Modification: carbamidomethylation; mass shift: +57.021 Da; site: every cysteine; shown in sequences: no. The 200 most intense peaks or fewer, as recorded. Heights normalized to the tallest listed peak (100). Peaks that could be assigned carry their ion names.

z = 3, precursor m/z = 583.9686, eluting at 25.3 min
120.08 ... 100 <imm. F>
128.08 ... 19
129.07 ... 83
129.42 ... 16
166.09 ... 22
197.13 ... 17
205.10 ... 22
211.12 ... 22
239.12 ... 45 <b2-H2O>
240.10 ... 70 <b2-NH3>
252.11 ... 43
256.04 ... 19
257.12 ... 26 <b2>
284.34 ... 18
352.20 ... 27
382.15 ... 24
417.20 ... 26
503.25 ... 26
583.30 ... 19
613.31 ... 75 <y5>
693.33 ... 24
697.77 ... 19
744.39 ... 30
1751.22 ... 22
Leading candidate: QQPPWKDEKHPGFR
Assignment confidence: toss-up, 60%
Alternative assignments: HGQALGELAEQLEQAR (long shot, 15%)
More than one peptide fits the precursor and some of the fragments.
Measured neutral mass: 1748.884 Da

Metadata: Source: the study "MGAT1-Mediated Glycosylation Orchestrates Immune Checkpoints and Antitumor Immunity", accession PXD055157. The sample analysed here came from Homo sapiens. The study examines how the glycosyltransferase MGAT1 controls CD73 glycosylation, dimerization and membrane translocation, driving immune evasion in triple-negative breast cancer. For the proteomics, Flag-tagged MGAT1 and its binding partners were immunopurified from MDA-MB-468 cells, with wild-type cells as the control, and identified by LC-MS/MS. Digestion was done with trypsin. Instrument: Q Exactive Plus; fragmentation: HCD.